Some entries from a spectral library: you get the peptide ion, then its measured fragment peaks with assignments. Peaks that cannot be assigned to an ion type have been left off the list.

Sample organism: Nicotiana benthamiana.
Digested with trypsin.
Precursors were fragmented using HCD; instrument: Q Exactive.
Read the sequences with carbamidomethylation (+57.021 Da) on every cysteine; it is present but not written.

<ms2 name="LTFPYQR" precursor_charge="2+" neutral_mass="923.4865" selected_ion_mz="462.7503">
<mz>175.119 187.144 197.128 215.138 282.150 286.150 303.176 355.683 466.241 546.266 563.292 710.359 811.409</mz>
<h>34 25 15 16 25 5 5 7 18 8 100 53 24</h>
<annotation>"y1+" "a2+" "b2-H2O+" "b2+" "y4++" "y2-NH3+" "y2+" "y5++" "y3+" "y4-NH3+" "y4+" "y5+" "y6+"</annotation>
</ms2>
Confidence: 99%

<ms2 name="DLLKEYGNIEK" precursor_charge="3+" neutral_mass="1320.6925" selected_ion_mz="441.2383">
<mz>201.123 229.117 242.185 258.143 276.156 371.228 389.239 482.242 490.756 503.283 547.300 560.307 581.325 723.365 834.397 835.387 852.409 980.506</mz>
<h>100 12 8 11 8 5 5 4 10 4 6 10 3 15 8 7 27 3</h>
<annotation>"a2+" "b2+" "LK internal" "y2-H2O+" "y2+" "y3-H2O+" "y3+" "y8-NH3++" "y8++" "y4+" "y9++" "y5+" "b5-H2O+" "y6+" "y7-H2O+" "y7-NH3+" "y7+" "y8+"</annotation>
</ms2>
Confidence: 99%

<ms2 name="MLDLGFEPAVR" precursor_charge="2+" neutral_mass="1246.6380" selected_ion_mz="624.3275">
<mz>158.093 169.097 175.119 201.123 217.137 229.117 245.131 286.138 360.158 425.250 442.277 571.321 718.388 775.409 888.494 1003.520 1116.604</mz>
<h>3 3 21 12 71 7 21 7 55 7 42 15 26 100 43 80 8</h>
<annotation>"y1-NH3+" "PA internal" "y1+" "LD-CO internal" "a2+" "LD internal" "b2+" "DLG internal" "b3+" "y4-NH3+" "y4+" "y5+" "y6+" "y7+" "y8+" "y9+" "y10+"</annotation>
</ms2>
Confidence: 99%

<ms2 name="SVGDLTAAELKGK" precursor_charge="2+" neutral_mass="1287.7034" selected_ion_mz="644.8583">
<mz>159.113 187.108 204.134 244.129 332.229 359.158 445.312 551.806 716.430 817.477 930.560 1084.602 1102.609</mz>
<h>100 38 24 11 13 17 10 16 29 57 20 8 73</h>
<annotation>"a2+" "b2+" "y2+" "b3+" "y3+" "b4+" "y4+" "y11++" "y7+" "y8+" "y9+" "y11-H2O+" "y11+"</annotation>
</ms2>
Confidence: 99%

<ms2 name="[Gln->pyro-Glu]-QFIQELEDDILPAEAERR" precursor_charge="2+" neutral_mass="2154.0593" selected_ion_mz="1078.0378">
<mz>175.119 242.149 331.218 500.245 527.802 531.302 585.316 629.293 642.828 742.369 763.899 811.401 828.416 871.407 924.483 1054.591 1069.534 1214.567</mz>
<h>39 15 22 14 59 11 100 50 25 28 15 48 38 16 14 30 29 11</h>
<annotation>"y1+" "IQ internal" "y2+" "b4+" "y9++" "y4+" "y10++" "b5+" "y11++" "b6+" "y13++" "y7-NH3+" "y7+" "b7+" "y8-NH3+" "y9+" "precursor-NH3++" "b10+"</annotation>
</ms2>
Confidence: 99%

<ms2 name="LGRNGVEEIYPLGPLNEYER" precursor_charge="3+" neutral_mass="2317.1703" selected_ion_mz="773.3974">
<mz>155.081 175.119 183.149 200.139 211.144 228.134 268.165 428.218 460.724 484.763 489.235 594.304 596.267 675.834 710.306 726.389 855.429 920.444 959.449 968.514 977.466 1090.549 1103.583 1131.578 1187.603 1350.664 1398.736</mz>
<h>8 11 20 10 11 10 10 20 6 8 5 34 6 10 12 9 60 46 6 48 70 25 24 57 100 10 9</h>
<annotation>"GP internal" "y1+" "PL-CO internal" "LN-CO internal" "PL internal" "LN internal" "PLG internal" "b8++" "y7++" "b9++" "y8++" "y10++" "y4+" "y11++" "y5+" "b7+" "b8+" "y7+" "y8-H2O+" "b9+" "y8+" "y9+" "a10+" "b10+" "y10+" "y11+" "b13+"</annotation>
</ms2>
Confidence: 99%